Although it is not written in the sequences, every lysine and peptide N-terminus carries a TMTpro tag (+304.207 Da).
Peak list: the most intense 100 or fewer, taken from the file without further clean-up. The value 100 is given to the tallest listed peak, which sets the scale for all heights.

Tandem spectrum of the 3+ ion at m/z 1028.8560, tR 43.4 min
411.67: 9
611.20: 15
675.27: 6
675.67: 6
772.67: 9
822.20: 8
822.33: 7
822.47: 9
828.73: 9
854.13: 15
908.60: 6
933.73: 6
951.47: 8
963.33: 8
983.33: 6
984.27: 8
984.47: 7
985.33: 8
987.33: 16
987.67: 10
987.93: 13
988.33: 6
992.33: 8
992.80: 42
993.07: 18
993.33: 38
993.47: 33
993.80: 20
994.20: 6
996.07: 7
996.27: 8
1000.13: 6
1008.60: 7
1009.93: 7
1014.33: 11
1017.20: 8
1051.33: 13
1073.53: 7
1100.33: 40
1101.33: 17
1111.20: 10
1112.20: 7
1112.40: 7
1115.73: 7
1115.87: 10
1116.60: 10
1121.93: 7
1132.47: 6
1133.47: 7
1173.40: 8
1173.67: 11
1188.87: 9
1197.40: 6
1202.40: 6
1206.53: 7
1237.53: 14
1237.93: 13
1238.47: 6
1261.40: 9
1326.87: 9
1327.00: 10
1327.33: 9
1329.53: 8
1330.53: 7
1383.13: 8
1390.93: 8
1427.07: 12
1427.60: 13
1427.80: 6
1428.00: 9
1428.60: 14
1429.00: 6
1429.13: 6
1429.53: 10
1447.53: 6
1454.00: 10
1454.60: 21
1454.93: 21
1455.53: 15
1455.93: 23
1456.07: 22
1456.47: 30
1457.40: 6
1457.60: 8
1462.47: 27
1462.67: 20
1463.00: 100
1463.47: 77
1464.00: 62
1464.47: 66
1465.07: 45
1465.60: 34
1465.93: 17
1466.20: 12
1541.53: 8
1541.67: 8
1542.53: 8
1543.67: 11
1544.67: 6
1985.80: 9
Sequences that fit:
* QNQFYDTQVIKQENESGYER 99%
PTMs: only the fixed ones; Elemental formula: C122[13C]14H208N32[15N]4O45; Theoretical neutral mass: 3083.5445 Da; Precursor mass error: +0.5 ppm; Explained intensity: 25%; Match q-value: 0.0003; Species: Homo sapiens; Measured neutral mass: 3083.546 Da; Order taken from the database: N2-Q3, T7-Q8, N14-E15, S16-Y18
Peak labels: 411.67 [b(4)²⁺], 611.20 [y(5)], 675.27 [b(3)], 772.67 [y(10)²⁺], 822.47 [b(4)], 828.73 [y(11)²⁺], 854.13 [y(7)], 983.33 [y(8)], 985.33 [b(5)], 987.33 [b(11)²⁺], 992.80 [y(14)²⁺], 1051.33 [b(12)²⁺], 1100.33 [b(6)], 1101.33 [b(6) isotope], 1111.20 [y(9)], 1112.20 [y(9) isotope], 1116.60 [b(13)²⁺], 1237.53 [b(15)²⁺], 1327.00 [y(19)²⁺], 1329.53 [b(8)], 1330.53 [b(8) isotope], 1390.93 [b(18)²⁺], 1428.60 [b(9)], 1455.93 [b(19)²⁺], 1541.67 [b(10)], 1542.53 [b(10) isotope], 1543.67 [y(10)], 1544.67 [y(10) isotope]

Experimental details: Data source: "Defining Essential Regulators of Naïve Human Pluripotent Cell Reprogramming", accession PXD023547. Taxonomy: Homo sapiens. The sample: material: pluripotent stem cell chromatin; extract: anti-PCGF3+5 chromatin immunoprecipitation (RIME). Proteins were proteolysed with trypsin. Spectra from Orbitrap Fusion Lumos, fragmentation method CID. The fragment scans are low resolution (about ±0.5 m/z).